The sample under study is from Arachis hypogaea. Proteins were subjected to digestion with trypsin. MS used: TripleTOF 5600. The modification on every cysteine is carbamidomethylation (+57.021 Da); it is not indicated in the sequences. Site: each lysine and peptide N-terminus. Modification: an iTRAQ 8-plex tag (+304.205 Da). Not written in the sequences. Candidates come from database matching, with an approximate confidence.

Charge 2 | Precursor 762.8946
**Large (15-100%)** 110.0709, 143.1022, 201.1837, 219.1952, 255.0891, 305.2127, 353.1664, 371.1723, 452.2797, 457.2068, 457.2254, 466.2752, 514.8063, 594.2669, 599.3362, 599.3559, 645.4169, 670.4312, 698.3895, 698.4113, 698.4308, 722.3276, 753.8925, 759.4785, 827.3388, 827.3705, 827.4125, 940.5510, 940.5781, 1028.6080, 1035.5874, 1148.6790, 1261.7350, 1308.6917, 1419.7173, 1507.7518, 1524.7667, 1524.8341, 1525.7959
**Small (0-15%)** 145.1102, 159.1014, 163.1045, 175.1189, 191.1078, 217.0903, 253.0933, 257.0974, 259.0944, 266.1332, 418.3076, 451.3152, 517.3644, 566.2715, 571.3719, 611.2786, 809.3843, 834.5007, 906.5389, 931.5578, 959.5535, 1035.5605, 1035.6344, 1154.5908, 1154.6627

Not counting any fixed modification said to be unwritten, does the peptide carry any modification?
No.

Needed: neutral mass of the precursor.
1523.775 Da, obtained as 2 × (m/z − 1.00728).

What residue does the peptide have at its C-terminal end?
Serine (S)

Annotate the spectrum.
371.1723 = y(3) +HQS, 827.3705 = y(7), 452.2797 = b(1) +F, 599.3559 = b(2) +F, 698.4113 = b(3) +V, 1419.7173 = b(9), 670.4312 = a(3), 753.8925 = p-H2O²⁺, 457.2068 = int(PPFD), 594.2669 = int(PPFDH), 722.3276 = int(PPFDHQ), 110.0709 = immonium H, 305.2127 = whole tag

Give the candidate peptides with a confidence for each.
1. FFVPPFDHQS, probability 0.95

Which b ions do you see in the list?
b1, b2, b3 and b9.